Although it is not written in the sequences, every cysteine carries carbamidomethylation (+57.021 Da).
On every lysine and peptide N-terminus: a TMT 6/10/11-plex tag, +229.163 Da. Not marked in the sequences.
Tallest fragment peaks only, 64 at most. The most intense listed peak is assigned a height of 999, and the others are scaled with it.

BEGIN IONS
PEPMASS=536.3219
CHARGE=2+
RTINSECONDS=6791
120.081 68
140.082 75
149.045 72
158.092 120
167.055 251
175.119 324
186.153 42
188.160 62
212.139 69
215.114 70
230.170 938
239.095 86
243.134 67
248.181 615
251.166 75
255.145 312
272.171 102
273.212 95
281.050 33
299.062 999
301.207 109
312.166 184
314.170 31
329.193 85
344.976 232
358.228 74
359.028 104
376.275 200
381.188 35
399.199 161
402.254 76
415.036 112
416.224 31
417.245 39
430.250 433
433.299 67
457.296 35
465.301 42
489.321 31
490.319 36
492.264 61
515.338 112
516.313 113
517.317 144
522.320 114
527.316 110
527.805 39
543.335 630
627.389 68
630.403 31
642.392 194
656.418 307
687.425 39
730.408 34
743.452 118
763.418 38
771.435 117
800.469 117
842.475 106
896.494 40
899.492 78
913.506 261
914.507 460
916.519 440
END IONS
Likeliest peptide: AELISGPR, probability 99%
Formula: C44[13C]4H83N12[15N]O14; Cleavages seen: 7 of 7; From protein: Vitamin K-dependent gamma-carboxylase (GGCX, P38435); Residues: 22-29; Residues the ladder does not order: none
Marked peaks:
ion	m/z
y1-NH3	158.092
y1	175.119
tag ion	230.170
y2-NH3	255.145
y2	272.171
a1	273.212
b1	301.207
y3-NH3	312.166
y3	329.193
y4-NH3	399.199
a2	402.254
y4	416.224
b2	430.250
a3	515.338
prec-H2O++	527.316
prec-NH3++	527.805
b3	543.335
y6	642.392
b4	656.418
b5	743.452
y7	771.435
b6	800.469

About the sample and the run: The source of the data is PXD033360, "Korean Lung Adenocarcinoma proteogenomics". The biological material was derived from Homo sapiens. The sample: material: lung tissue; clinical group: never-smoker lung adenocarcinoma without EGFR or ALK alteration; extract: tryptic peptides, high-pH reversed-phase fraction, global proteome; fraction: 21. Proteolysis was carried out with trypsin. Peptides were fragmented with HCD and the spectra were recorded on Q Exactive.